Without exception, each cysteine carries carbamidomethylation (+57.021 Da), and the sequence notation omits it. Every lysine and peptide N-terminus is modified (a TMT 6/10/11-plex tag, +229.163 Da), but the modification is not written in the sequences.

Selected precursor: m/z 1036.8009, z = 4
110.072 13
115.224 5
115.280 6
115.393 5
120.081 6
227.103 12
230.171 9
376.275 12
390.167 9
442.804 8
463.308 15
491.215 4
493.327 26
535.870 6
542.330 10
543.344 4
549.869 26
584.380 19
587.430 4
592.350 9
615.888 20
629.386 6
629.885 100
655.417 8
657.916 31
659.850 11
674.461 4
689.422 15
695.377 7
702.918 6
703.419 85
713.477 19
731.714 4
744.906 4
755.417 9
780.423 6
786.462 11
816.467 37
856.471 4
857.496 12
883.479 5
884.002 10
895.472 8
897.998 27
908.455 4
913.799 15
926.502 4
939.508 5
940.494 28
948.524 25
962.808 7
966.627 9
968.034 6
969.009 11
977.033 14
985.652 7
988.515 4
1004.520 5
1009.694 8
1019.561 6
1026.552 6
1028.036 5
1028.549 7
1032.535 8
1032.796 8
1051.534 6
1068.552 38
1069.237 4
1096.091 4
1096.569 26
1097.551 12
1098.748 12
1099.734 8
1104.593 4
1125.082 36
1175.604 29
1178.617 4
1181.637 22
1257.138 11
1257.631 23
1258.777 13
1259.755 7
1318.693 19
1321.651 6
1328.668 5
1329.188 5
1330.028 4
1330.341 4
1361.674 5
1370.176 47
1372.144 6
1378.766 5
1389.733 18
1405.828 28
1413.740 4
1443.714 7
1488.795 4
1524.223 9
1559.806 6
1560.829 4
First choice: KSPLTICFPEYTGPSAFTEAVAHIQGQYESK
Confidence: 0.99
PTMs: only the fixed ones | Theoretical neutral mass: 4143.1596 Da | Backbone bonds with an ion: 27 of 30 | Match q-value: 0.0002 | Neutral mass: 4143.174 Da | Stretches of unproven order: P3-L4, P14-S15, T18-E19
Labelled peaks:
629.885 → b7^2
703.419 → b8^2
1370.176 → y23^2
1068.552 → y7
816.467 → b10^2
1125.082 → y19^2
1175.604 → y20^2
940.494 → y6
1405.828 → b8
897.998 → b11^2
549.869 → b6^2
493.327 → b5^2
1096.569 → y18^2
948.524 → b12^2
1257.631 → y21^2 iso1
1181.637 → y8
1318.693 → y9
1389.733 → y10
913.799 → y23^3
463.308 → y2
977.033 → b13^2
110.072 → imm(H)
1258.777 → b7
227.103 → PE internal
376.275 → y1
1098.748 → b6
1257.138 → y21^2
969.009 → y15^2
659.850 → y9^2
755.417 → y4
230.171 → tag ion
390.167 → PEY internal
592.350 → y3
895.472 → y14^2
442.804 → b4^2
1032.535 → prec-NH3^4
695.377 → y10^2
1443.714 → y24^2
962.808 → y24^3
985.652 → b5
968.034 → b13-H2O^2
1321.651 → y22^2
1051.534 → y7-NH3
120.081 → imm(F)
780.423 → y12^2
1361.674 → y23-NH3^2
883.479 → y5
1004.520 → y16^2
939.508 → b12-H2O^2
674.461 → b2
744.906 → y11^2
587.430 → b1
988.515 → b23^3
491.215 → PEYT internal
1096.091 → b16-NH3^2
1413.740 → b22^2
1488.795 → y11
1104.593 → b16^2

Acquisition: organism=Rattus norvegicus. Conditions of this sample: material: adenohypophysis; multiplexed conditions: negative control and GnRH (gonadorelin) treated. The protein sample was treated with trypsin for digestion. Mass spectrometer Q Exactive HF, fragmentation HCD.